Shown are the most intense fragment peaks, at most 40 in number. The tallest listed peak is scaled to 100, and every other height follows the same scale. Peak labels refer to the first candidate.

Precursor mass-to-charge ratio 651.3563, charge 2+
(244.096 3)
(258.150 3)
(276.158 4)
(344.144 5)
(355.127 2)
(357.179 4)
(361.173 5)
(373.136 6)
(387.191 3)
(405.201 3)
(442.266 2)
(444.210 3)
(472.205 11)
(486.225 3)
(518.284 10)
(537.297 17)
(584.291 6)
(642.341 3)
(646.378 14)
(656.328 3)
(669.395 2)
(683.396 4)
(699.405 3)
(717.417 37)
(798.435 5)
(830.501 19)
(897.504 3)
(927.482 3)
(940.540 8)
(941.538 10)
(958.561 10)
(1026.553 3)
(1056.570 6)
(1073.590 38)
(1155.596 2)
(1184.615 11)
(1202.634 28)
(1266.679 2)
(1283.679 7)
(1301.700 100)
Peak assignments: 276.158 [y2 +EK], 405.201 [y3 +E], 518.284 [y4 +L], 646.378 [y5 +K], 717.417 [y6 +A], 830.501 [y7 +I], 958.561 [y8 +Q], 1073.590 [y9 +D], 537.297 [y9²⁺], 1202.634 [y10 +E], 344.144 [b3 +VED], 472.205 [b4 +Q], 656.328 [b6 +IA], 897.504 [b8 +KL], 1026.553 [b9 +E], 1155.596 [b10 +E], 387.191 [y3-H2O], 699.405 [y6-H2O], 941.538 [y8-NH3], 1056.570 [y9-NH3], 1184.615 [y10-H2O], 444.210 [a4], 1301.700 [p], 244.096 [int(DQ)], 355.127 [int(EDQ-H2O)], 357.179 [int(DQI)], 373.136 [int(EDQ)], 442.266 [int(AKLE)], 486.225 [int(EDQI)]
Ranked matches:
1) VEDQIAKLEEK (confident, 99%)
PTMs: none
Precursor error: +8.1 ppm
Matched intensity: 88%
Residues the ladder does not order: none

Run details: The sample was digested using trypsin. The experiment used timsTOF Pro as its mass spectrometer.